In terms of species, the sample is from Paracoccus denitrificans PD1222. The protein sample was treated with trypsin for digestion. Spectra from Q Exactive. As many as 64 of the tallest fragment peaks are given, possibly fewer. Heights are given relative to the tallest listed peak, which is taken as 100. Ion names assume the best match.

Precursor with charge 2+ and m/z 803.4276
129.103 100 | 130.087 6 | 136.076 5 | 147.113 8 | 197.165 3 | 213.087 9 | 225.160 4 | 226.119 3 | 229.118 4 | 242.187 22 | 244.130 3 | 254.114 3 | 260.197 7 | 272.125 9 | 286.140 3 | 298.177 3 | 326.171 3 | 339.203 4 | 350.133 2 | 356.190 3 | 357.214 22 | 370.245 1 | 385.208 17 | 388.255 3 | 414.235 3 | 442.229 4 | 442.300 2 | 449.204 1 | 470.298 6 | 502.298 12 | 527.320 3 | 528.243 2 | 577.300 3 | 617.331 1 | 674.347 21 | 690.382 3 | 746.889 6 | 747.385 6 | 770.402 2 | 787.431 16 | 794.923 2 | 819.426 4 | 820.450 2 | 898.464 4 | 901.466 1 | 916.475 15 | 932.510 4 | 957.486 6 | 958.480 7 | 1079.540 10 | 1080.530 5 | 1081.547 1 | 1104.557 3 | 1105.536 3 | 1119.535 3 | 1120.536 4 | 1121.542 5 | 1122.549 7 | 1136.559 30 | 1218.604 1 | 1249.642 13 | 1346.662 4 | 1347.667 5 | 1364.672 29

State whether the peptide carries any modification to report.
Modifications to report: none.

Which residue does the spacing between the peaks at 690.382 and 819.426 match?
The distance between the peaks is 129.044, which fits the residue mass of glutamate (E), 129.043.

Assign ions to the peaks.
129.10: y1-H2O | 130.09: y1-NH3 | 136.08: imm. Y | 147.11: y1 | 225.16: b2-NH3 | 229.12: int. DL | 242.19: b2 | 244.13: int. KD | 260.20: y2 | 286.14: int. DLG | 339.20: b3-H2O | 350.13: int. GYE | 357.21: b3 | 370.25: y3-H2O | 388.26: y3 | 414.24: int. KDLG | 442.30: a4 | 449.20: int. DLGY | 470.30: b4 | 502.30: y4 | 527.32: b5 | 617.33: y5 | 674.35: y6 | 690.38: b6 | 746.89: y13^2+ | 747.39: y13^2+ 13C | 770.40: y7-NH3 | 787.43: y7 | 794.92: prec-NH3^2+ | 819.43: b7 | 898.46: y8-H2O | 916.48: y8 | 932.51: b8 | 1079.54: y9 | 1104.56: b10 | 1119.54: y10-NH3 | 1120.54: y10-NH3 13C | 1136.56: y10 | 1218.60: b11 | 1249.64: y11 | 1346.66: b12 | 1347.67: b12 13C | 1364.67: y12

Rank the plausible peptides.
LKDLGYELGDNQLK (confidence 0.99)

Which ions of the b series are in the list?
b2, b3, b4, b5, b6, b7, b8, b10, b11 and b12.

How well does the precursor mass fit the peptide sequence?
Theoretical m/z 803.4278; mass error -0.2 ppm.

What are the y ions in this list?
y1, y2, y3, y4, y5, y6, y7, y8, y9, y10, y11, y12 and y13.